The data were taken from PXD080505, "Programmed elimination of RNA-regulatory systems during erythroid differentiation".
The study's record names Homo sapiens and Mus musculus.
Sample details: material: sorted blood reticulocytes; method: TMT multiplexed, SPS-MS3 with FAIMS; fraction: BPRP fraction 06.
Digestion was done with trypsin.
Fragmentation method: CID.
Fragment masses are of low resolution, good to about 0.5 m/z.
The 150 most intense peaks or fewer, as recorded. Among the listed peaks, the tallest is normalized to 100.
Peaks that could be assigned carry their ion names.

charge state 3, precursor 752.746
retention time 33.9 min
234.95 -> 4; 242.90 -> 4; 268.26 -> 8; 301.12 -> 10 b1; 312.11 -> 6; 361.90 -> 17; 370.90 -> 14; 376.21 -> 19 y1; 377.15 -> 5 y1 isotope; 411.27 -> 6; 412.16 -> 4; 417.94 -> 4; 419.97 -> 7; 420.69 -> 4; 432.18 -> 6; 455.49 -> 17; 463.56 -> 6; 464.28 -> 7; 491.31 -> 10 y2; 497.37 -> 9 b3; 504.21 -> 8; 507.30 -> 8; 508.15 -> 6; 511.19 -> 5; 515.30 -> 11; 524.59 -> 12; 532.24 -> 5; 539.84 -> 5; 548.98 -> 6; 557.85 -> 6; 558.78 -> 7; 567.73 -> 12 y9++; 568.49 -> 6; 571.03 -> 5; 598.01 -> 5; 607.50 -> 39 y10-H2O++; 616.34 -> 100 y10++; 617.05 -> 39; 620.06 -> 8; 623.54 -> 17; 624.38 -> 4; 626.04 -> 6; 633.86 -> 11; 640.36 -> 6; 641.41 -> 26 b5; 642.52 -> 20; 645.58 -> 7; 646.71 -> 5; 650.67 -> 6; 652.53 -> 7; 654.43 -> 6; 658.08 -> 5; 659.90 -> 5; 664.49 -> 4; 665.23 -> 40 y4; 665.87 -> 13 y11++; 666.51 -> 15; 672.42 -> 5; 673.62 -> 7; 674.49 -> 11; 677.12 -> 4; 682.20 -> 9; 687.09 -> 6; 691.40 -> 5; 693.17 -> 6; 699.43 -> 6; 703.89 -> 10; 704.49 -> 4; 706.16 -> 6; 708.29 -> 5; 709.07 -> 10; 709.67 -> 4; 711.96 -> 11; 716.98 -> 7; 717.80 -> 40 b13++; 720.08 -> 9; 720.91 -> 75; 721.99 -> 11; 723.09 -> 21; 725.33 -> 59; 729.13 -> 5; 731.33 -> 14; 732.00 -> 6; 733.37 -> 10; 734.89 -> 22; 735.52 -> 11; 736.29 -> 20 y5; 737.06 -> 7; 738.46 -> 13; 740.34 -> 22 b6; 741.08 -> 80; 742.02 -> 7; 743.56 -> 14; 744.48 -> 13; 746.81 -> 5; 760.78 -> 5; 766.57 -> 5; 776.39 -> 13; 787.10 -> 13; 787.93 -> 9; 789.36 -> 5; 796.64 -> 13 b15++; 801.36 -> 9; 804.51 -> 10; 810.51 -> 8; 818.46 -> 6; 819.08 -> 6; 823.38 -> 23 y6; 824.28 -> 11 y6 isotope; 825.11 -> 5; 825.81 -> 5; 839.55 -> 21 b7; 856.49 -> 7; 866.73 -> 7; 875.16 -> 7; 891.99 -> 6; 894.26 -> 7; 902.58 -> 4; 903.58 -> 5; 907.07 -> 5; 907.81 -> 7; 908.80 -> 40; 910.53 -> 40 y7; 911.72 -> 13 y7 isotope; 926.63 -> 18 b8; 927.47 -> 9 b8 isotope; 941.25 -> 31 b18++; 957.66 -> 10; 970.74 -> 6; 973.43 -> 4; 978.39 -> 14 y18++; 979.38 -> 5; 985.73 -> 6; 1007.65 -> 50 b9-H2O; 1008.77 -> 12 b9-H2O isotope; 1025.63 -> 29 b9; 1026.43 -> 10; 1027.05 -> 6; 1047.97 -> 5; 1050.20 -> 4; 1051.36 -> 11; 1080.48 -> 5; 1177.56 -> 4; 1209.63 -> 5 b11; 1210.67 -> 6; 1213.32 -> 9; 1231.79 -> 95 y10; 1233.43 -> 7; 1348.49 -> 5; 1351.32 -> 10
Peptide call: [+229.1629]-APVGSVVSVPSHSSASSDK[+229.1629] (firm, 99%)
Mods: a TMT 6/10/11-plex tag on the N-terminus and a TMT 6/10/11-plex tag on K19
Cleavages seen: 15 of 18
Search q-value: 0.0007
Residues whose order the peaks leave open: P2-V3, G4-S5